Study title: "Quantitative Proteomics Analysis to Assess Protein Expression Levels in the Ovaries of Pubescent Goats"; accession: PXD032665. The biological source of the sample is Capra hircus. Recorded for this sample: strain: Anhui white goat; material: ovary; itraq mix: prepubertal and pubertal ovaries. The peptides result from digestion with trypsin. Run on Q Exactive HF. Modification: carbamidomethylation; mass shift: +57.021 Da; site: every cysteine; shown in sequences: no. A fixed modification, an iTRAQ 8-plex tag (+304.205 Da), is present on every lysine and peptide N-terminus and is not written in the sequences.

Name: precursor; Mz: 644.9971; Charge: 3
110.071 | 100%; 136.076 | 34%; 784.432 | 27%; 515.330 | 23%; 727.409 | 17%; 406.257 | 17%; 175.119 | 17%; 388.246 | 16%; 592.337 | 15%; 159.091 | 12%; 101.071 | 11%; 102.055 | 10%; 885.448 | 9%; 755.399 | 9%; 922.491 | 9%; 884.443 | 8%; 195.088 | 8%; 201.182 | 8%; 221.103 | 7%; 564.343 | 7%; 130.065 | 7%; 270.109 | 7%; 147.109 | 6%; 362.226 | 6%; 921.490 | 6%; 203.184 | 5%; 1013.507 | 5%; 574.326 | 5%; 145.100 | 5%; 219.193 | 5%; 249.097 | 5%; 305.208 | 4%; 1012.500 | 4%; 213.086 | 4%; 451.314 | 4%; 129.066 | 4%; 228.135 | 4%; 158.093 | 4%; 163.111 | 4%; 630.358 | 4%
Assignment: TWYEQHGPDLNLR (99%)
Formula: C80[13C]7H129N24[15N]O25
Precursor error: -5.3 ppm
Matched intensity: 79%
Bonds covered: 10 of 12
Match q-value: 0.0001
Measured neutral mass: 1931.969 Da
Interpreted peaks:
* 101.071 = imm(Q)
* 102.055 = imm(E)
* 110.071 = imm(H)
* 136.076 = imm(Y)
* 158.093 = y1-NH3+
* 159.091 = imm(W)
* 175.119 = y1+
* 195.088 = HG internal
* 213.086 = PD internal
* 228.135 = LN internal
* 270.109 = GPD internal
* 406.257 = b1+
* 515.330 = y4+
* 564.343 = a2+
* 574.326 = b2-H2O+
* 592.337 = b2+
* 630.358 = y5+
* 727.409 = y6+
* 755.399 = b3+
* 784.432 = y7+
* 884.443 = b4+
* 885.448 = b4+ 13C
* 921.490 = y8+
* 1012.500 = b5+
* 1013.507 = b5+ 13C